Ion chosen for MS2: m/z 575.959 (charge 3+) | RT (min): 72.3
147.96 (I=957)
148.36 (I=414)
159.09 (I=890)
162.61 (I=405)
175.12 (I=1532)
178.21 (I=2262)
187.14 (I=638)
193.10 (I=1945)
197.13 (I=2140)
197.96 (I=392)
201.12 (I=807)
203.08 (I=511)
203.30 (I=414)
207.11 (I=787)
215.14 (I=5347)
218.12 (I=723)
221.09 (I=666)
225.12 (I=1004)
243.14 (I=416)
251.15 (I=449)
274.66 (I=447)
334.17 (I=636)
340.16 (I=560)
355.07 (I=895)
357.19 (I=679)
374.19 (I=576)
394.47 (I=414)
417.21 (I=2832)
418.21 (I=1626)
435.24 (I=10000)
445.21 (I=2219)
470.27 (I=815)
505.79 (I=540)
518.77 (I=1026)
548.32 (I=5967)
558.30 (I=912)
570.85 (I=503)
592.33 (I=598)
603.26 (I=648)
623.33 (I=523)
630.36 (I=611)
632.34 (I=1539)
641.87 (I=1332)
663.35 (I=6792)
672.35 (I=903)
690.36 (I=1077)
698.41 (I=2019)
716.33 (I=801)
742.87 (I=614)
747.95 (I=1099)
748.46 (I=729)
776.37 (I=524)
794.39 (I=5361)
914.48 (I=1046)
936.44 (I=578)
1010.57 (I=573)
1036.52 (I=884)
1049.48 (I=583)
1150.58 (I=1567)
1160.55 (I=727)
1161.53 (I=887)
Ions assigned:
| m/z | ion |
|---|---|
| 175.12 | y1 +R |
| 435.24 | y3 +PY |
| 218.12 | y3^2 |
| 548.32 | y4 +L |
| 274.66 | y4^2 |
| 663.35 | y5 +D |
| 794.39 | y6 +M |
| 1036.52 | y7 +K(gg) |
| 518.77 | y7^2 |
| 632.34 | y9^2 +LN |
| 776.37 | b12^2 |
| 418.21 | y3-NH3 |
| 623.33 | y9-H2O^2 |
| 225.12 | b2-H2O |
| 445.21 | b4-H2O |
| 558.30 | b5-H2O |
| 914.48 | b7-H2O |
| 1161.53 | b9-NH3 |
| 215.14 | a2 |
| 193.10 | internal GY-CO |
| 221.09 | internal GY |
| 334.17 | internal LGY |
| 357.19 | internal NK(gg) |
| 374.19 | internal K(gg)M |
| 470.27 | internal LNK(gg) |
Likeliest peptide: ELGYLNK(gg)MDLPYR
Confidence in the match: 99%
Molecular formula: C77H120N20O23S
Calculated mass: 1724.8556 Da
Share of listed intensity explained: 63%
Source protein: TRAF-interacting protein with FHA domain-containing protein A (TIFA, Q96CG3)
Protein positions: 102-114
Organism: Homo sapiens
Precursor neutral mass: 1724.855 Da

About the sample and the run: This one is from Homo sapiens. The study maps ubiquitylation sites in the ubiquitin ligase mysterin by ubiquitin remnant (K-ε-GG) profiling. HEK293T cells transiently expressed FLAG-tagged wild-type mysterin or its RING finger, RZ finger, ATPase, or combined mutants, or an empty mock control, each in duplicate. Experimental condition: strain: HEK293T; material: cells; genotype: mysterin RING finger mutant (H4014N) overexpression; extract: K-ε-GG ubiquitin remnant peptide enrichment. The digestion used trypsin. Fragmentation by HCD; spectra measured on Orbitrap Fusion Lumos.